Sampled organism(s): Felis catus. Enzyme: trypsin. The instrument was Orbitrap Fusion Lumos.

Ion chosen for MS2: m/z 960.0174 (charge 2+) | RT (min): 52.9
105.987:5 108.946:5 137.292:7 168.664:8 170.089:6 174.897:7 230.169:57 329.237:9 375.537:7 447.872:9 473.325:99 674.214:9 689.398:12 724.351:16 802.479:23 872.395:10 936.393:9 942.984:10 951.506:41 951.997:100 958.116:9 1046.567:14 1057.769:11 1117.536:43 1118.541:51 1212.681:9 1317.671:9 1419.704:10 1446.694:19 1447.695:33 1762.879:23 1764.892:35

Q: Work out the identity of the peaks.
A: 473.325 = y2 +PK(tmt), 689.398 = y4 +SE, 802.479 = y5 +I, 1046.567 = y7 +ED, 329.237 = b1 +(tmt)-V, 1117.536 = b7, 1317.671 = b9 +IS, 1446.694 = b10 +E, 951.506 = precursor-NH3²⁺, 230.169 = intact tag, 1118.541 = b7 13C, 1447.695 = b10 13C

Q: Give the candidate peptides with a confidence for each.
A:
- (tmt)-VWSRDEDISEPK(tmt) [0.99]